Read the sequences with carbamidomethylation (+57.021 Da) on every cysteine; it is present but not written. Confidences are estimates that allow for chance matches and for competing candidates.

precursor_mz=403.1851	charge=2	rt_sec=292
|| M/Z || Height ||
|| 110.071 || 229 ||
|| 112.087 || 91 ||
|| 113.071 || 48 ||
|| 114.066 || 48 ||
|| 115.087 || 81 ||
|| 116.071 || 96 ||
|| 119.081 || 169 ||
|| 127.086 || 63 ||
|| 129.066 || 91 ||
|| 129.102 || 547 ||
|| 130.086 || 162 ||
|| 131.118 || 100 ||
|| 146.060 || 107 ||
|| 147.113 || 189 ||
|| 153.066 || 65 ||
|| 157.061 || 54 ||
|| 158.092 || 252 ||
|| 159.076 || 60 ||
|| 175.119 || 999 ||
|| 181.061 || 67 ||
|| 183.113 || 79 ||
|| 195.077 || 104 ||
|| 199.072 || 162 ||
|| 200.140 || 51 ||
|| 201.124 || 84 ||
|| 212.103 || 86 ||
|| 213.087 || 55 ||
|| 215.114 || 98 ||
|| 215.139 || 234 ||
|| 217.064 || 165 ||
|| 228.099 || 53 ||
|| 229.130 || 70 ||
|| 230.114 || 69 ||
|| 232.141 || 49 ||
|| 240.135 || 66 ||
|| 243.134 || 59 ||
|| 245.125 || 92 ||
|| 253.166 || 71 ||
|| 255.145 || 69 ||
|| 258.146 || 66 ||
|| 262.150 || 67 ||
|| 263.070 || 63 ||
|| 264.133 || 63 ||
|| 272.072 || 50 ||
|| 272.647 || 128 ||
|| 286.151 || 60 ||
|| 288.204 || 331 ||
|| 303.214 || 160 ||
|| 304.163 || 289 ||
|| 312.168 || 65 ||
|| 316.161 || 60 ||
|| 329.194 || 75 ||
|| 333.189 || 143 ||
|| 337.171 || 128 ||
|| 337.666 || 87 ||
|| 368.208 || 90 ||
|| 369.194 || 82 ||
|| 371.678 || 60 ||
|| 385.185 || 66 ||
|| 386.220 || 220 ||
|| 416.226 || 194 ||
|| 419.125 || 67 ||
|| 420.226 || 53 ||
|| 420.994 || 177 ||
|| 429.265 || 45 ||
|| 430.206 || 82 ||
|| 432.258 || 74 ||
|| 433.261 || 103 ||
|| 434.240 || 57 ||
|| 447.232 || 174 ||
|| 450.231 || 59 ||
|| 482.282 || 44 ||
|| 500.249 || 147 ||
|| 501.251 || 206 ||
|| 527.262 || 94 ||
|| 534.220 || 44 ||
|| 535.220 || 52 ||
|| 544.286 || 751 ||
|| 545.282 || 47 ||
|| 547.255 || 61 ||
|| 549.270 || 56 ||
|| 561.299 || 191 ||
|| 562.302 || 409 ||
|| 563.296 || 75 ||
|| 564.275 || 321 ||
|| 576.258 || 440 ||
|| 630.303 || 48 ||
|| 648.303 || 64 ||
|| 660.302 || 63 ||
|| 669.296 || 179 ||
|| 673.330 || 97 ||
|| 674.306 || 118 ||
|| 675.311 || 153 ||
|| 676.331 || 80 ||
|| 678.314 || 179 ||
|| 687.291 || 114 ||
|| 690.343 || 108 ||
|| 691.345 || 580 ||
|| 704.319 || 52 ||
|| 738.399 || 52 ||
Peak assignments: 112.09 -> R-NH3 immonium, 158.09 -> y1-NH3+, 175.12 -> y1+, 212.10 -> b2-H2O+, 213.09 -> b2-NH3+, 230.11 -> b2+, 255.15 -> y2-NH3+, 312.17 -> y3-NH3+, 329.19 -> y3+, 416.23 -> y4+, 576.26 -> y5+, 687.29 -> y6-NH3+, 704.32 -> y6+
Candidate: TQCSGPR
Chance of being right: 0.95
Close rivals: none in contention
Formula: C30H52N12O12S
Calculated monoisotopic mass: 804.3548 Da
Mass error: +1.0 ppm
Share of listed intensity explained: 19%
Cleavages seen: 5 of 6
Taxon: Homo sapiens
Order not shown by the fragments: G5-P6

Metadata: The sample was sourced from Homo sapiens. Experimental condition: strain: HEK293T; material: cells; genotype: control vector; treatment: control (empty vector); extract: anti-Flag immunoprecipitation. Digestion: trypsin. How were the spectra acquired? On Orbitrap Fusion Lumos, using HCD.